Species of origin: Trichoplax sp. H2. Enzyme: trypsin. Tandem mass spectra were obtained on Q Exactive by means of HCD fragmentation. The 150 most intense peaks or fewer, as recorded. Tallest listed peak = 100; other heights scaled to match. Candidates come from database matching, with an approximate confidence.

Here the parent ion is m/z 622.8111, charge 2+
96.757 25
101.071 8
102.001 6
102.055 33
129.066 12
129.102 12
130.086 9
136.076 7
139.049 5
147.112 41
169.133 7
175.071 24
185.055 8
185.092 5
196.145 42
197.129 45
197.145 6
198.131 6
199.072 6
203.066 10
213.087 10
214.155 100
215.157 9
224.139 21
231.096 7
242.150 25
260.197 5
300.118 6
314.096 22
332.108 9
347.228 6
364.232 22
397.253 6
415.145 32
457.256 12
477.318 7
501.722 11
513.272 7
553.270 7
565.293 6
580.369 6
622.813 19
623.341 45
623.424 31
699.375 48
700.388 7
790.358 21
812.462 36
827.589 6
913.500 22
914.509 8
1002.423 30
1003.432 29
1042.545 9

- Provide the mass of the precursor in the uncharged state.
  It is 1243.608 Da, since (m/z − 1.00728) × 2 gives that value.

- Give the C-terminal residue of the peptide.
  Residue: lysine (K).

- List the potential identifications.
  1) DSETLSQHSIK [confident, 99%]

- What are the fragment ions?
  147.112 = y1; 260.197 = y2; 347.228 = y3; 699.375 = y6; 812.462 = y7; 913.500 = y8; 457.256 = y8^2; 1042.545 = y9; 565.293 = y10^2; 203.066 = b2; 332.108 = b3; 129.102 = y1-18; 130.086 = y1-17; 185.055 = b2-18; 314.096 = b3-18; 415.145 = b4-18; 175.071 = a2; 101.071 = immonium Q; 102.055 = immonium E; 914.509 = y8 isotope

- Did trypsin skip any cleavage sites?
  Missed cleavages: none.

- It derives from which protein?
  Ubiquilin (TRIADDRAFT_63757, B3RS95, Trichoplax adhaerens), residues 59 to 69.

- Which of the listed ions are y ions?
  y1, y2, y3, y6, y7, y8, y9 and y10.

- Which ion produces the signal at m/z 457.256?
  m/z: 457.256 | Ion: y8^2 | Description: the last 8 residues (TLSQHSIK), charge 2+